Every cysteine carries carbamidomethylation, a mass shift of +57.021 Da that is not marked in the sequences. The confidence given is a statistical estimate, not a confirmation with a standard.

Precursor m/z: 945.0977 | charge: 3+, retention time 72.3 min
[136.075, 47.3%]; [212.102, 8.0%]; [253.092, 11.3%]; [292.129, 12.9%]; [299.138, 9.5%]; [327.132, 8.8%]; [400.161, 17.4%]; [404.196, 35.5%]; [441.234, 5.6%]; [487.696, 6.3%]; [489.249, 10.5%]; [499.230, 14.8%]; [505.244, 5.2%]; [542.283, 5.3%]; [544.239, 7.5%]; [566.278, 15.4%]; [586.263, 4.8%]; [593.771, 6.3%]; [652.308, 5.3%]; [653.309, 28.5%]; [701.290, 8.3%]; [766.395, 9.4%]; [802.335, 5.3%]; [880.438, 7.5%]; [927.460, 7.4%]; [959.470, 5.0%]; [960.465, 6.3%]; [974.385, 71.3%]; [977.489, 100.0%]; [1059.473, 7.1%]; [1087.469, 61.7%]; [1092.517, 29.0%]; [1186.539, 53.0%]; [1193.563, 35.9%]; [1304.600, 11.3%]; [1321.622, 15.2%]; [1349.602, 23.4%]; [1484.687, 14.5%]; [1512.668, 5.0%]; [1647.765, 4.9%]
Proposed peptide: DHFVSDTGDIVYYQTDPNLSGSSTSK
ID confidence: very high
Alternatives: n/a
Chemical formula: C122H181N31O47
Intensity explained: 91%
Cleavages seen: 18 of 25
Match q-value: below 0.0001
Protein match: Omega-3 fatty acid desaturase (KIW84_076713, A0A9D4VX86)
Protein's organism: Pisum sativum
Observed mass: 2832.271 Da
Stretches of unproven order: D1-H2, G8-D9, G21-K26
Assignments: 136.075 immonium Y, 212.102 PN internal, 253.092 b2, 292.129 YQ internal, 299.138 YY-CO internal, 327.132 YY internal, 400.161 b3, 487.696 b9²⁺, 489.249 y10²⁺, 499.230 b4, 544.239 b10²⁺, 566.278 y6, 586.263 b5, 593.771 b11²⁺, 652.308 y13-H2O²⁺, 653.309 y7, 701.290 b6, 766.395 y8, 802.335 b7, 880.438 y9, 960.465 y10-NH3, 974.385 b9, 977.489 y10, 1059.473 a10, 1087.469 b10, 1092.517 y11, 1186.539 b11, 1193.563 y12, 1304.600 y13-NH3, 1321.622 y13, 1349.602 b12, 1484.687 y14, 1512.668 b13

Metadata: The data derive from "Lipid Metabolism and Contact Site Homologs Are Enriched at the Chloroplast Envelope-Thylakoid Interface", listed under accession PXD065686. The sample analysed here came from Lathyrus oleraceus. Conditions of this sample: material: chloroplast membrane fraction; extract: sucrose gradient membrane fraction, in-gel tryptic digest. The proteins underwent trypsin digestion. Instrument for these spectra: Orbitrap Eclipse.